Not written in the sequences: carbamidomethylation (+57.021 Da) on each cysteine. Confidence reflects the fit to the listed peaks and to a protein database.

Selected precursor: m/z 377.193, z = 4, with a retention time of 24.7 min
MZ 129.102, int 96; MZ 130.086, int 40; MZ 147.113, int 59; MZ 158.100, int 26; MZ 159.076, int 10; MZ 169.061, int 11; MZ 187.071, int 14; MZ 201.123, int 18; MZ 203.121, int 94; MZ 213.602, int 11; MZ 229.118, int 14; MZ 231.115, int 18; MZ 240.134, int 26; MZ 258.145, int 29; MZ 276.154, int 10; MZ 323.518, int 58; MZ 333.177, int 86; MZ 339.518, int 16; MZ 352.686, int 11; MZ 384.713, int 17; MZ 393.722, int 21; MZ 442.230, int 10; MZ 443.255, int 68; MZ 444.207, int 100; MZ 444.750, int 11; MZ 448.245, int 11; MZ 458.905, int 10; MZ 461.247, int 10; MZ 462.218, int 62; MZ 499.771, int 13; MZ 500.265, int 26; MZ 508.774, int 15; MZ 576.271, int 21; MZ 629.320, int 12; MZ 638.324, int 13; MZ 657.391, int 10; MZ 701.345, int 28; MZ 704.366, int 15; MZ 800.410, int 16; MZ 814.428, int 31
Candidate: MVEKEKDALEGEK - 99%
Molecular formula: C63H108N16O24S; Share of listed intensity explained: 58%; Bond coverage: 6 of 12; Protein: Structural maintenance of chromosomes protein 4 (SMC4, Q9NTJ3); Measured neutral mass: 1504.743 Da; Residues the ladder does not order: E3-L9
What each peak is: 129.102 = y1-H2O, 130.086 = y1-NH3, 147.113 = y1, 159.076 = internal DA-CO, 187.071 = internal DA, 201.123 = internal VE-CO, 203.121 = a2, 229.118 = internal VE, 231.115 = b2, 258.145 = y2-H2O, 276.154 = y2, 333.177 = y3, 444.207 = y4-H2O, 458.905 = y12+++, 462.218 = y4, 638.324 = y11++

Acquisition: Sample from Homo sapiens. Proteolysis: trypsin. The peptide ions were fragmented by HCD.